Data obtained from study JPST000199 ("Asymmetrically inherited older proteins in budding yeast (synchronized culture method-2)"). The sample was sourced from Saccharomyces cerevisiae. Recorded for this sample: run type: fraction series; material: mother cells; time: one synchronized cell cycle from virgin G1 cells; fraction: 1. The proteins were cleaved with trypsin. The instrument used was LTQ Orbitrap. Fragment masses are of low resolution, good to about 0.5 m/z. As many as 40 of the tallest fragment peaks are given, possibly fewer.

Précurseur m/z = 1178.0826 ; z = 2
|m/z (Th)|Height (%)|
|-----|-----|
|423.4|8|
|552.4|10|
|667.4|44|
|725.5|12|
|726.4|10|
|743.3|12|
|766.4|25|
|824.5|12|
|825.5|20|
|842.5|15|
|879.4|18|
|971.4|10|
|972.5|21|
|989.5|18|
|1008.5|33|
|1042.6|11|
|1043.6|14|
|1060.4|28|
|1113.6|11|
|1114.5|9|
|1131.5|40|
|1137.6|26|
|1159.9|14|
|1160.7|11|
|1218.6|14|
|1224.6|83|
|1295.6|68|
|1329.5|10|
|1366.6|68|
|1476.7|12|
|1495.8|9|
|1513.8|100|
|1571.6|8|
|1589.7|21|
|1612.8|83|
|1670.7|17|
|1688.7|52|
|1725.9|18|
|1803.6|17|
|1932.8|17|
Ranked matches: {"GENTDLIVFAASEELVDEYLK": "very strong, 99%"}
Modified residues: none; Calculated mass: 2354.1529 Da; Error: -1.0 ppm; Bond coverage: 13 of 20; Source protein: Restriction of telomere capping protein 3 (RTC3, P38804); Species: Saccharomyces cerevisiae; Observed mass: 2354.151 Da; Stretches of unproven order: G1-L6, Y19-K21
Fragment matches:
423.4 → y3
552.4 → y4
667.4 → y5
725.5 → b7-H2O
743.3 → b7
766.4 → y6
824.5 → b8-H2O
825.5 → b8-NH3
842.5 → b8
879.4 → y7
971.4 → b9-H2O
972.5 → b9-NH3
989.5 → b9
1008.5 → y8
1042.6 → b10-H2O
1043.6 → b10-NH3
1060.4 → b10
1113.6 → b11-H2O
1131.5 → b11
1137.6 → y9
1218.6 → b12
1224.6 → y10
1295.6 → y11
1366.6 → y12
1476.7 → b14
1513.8 → y13
1571.6 → b15-H2O
1589.7 → b15
1612.8 → y14
1670.7 → b16-H2O
1688.7 → b16
1725.9 → y15
1932.8 → b18